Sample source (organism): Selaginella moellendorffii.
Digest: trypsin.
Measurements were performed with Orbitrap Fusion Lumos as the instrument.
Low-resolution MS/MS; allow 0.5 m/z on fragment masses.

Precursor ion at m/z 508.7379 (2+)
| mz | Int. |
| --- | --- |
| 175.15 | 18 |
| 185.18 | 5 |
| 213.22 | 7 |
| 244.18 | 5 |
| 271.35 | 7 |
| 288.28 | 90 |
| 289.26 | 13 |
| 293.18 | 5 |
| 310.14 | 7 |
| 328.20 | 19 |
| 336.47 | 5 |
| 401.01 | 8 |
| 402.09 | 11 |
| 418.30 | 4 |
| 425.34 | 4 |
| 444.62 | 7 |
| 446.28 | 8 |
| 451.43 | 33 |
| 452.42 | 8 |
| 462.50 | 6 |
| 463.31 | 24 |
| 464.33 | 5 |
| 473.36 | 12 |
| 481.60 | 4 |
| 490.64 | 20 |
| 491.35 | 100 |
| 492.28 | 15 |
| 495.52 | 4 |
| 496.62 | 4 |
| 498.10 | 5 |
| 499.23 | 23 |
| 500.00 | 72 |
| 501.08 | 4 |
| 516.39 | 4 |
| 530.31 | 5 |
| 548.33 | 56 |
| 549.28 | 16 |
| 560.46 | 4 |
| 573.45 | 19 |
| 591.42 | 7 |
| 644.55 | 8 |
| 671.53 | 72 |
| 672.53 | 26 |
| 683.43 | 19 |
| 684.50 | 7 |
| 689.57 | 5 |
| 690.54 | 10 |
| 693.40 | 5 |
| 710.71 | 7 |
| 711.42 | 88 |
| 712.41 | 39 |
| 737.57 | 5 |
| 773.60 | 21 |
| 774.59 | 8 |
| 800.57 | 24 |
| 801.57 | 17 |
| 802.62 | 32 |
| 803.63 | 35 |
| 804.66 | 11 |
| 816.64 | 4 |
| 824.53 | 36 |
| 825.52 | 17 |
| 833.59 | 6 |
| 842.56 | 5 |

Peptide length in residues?
8 residues in total.

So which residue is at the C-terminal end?
Arginine, R.

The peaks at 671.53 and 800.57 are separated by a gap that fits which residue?
A residue mass of 129.04, that of glutamate (E), matches the observed gap of 129.04.

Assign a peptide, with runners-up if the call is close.
ESEYGYIR
Assignment confidence: 99%

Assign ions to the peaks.
b4-H2O or y4-NH3 491.35 | y2 288.28 | b6-H2O 711.42 | parent-H2O++ 500.00 | y5 671.53 | b5-H2O 548.33 | b6-H2O isotope 712.41 | b7-H2O 824.53 | y3 451.43 | y5 isotope 672.53 | y6 800.57 | b3-H2O 328.20 | y1 175.15 | b7-H2O isotope 825.52 | b5-H2O isotope 549.28 | y6++ 401.01 | y3 isotope 452.42 | y2-NH3 271.35 | y5++ 336.47 | b7 842.56

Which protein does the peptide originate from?
V-type proton ATPase catalytic subunit A (SELMODRAFT_169650, D8RAI7), residues 13 to 20.

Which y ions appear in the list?
y1, y2, y3, y5 and y6.

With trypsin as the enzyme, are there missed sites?
There are none.

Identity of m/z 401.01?
m/z 401.01 is identified as y6++, representing the last 6 residues (EYGYIR), charge 2+.